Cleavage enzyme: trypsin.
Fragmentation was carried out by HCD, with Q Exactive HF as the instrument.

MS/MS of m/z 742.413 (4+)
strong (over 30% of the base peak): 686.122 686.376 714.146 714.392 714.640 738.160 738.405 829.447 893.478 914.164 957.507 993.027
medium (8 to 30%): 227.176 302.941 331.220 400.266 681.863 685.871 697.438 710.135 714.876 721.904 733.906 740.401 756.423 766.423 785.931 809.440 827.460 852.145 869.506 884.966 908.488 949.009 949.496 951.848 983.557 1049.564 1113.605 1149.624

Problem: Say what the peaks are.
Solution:
  227.18 b2
  331.22 y2
  685.87 y24 4+
  686.12 y24 4+ M+1
  686.38 y11 2+
  714.15 y25 4+
  714.39 y25 4+ M+1
  714.64 y25 4+ M+2
  721.90 y12 2+
  738.16 parent-NH3 4+
  738.41 parent-NH3 4+ M+1
  766.42 y20 3+
  785.93 y13 2+
  809.44 y21 3+
  829.45 y14 2+
  852.15 y22 3+
  869.51 b8
  884.97 y15-NH3 2+
  893.48 y15 2+
  914.16 y24 3+
  951.85 y25 3+
  957.51 y16 2+
  983.56 y8-H2O
  993.03 y17 2+
  1049.56 y18 2+
  1113.61 y19 2+

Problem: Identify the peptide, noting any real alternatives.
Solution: ILGEKEAKLAQQSQALQELISELDRR
Estimated confidence: 0.99